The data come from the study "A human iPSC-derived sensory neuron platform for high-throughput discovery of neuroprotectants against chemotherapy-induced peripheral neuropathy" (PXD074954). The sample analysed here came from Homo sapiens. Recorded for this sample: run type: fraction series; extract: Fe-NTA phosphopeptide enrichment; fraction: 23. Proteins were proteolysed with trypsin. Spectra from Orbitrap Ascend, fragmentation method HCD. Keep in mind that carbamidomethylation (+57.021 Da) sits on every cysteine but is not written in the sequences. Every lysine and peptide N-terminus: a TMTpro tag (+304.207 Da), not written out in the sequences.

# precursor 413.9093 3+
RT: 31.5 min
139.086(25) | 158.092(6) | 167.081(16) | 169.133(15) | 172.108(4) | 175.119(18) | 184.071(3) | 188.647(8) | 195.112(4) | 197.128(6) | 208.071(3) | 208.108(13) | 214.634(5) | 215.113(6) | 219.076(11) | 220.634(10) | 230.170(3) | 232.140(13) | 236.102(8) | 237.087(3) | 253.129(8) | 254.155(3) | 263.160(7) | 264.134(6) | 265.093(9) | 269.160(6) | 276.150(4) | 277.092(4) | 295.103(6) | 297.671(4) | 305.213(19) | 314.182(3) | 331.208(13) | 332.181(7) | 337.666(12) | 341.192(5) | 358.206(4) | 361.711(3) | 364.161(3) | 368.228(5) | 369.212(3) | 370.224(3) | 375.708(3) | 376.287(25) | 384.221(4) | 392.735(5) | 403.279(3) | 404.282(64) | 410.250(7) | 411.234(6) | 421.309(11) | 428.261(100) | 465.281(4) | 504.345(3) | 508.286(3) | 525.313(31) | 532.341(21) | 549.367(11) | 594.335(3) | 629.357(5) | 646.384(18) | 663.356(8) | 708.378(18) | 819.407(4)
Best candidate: VQNS[Dehydrated]PPVGR
Estimated confidence: 90%
Other candidates: none in contention
PTMs: dehydration on S4 | Formula: C48[13C]7H91N15[15N]2O15 | Calculated mass: 1238.7056 Da | Error: +0.4 ppm | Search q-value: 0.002 | Protein match: Transforming acidic coiled-coil-containing protein 2 (TACC2, O95359) | Residues: 2223-2231 | Neutral mass: 1238.706 Da | Order taken from the database: none
Assigned peaks: 175.119 = y1; 232.140 = y2; 331.208 = y3; 428.261 = y4; 214.634 = y4^2; 525.313 = y5; 263.160 = y5^2; 594.335 = y6; 297.671 = y6^2; 708.378 = y7; 404.282 = b1; 532.341 = b2; 646.384 = b3; 158.092 = y1-NH3; 215.113 = y2-NH3; 314.182 = y3-NH3; 410.250 = y4-H2O; 411.234 = y4-NH3; 508.286 = y5-NH3; 819.407 = y8-NH3; 629.357 = b3-NH3; 376.287 = a1; 504.345 = a2; 139.086 = internal S[Dehydrated]P-CO; 167.081 = internal S[Dehydrated]P; 169.133 = internal PV-CO; 184.071 = internal NS[Dehydrated]; 195.112 = internal PP; 197.128 = internal PV; 264.134 = internal S[Dehydrated]PP; 305.213 = whole tag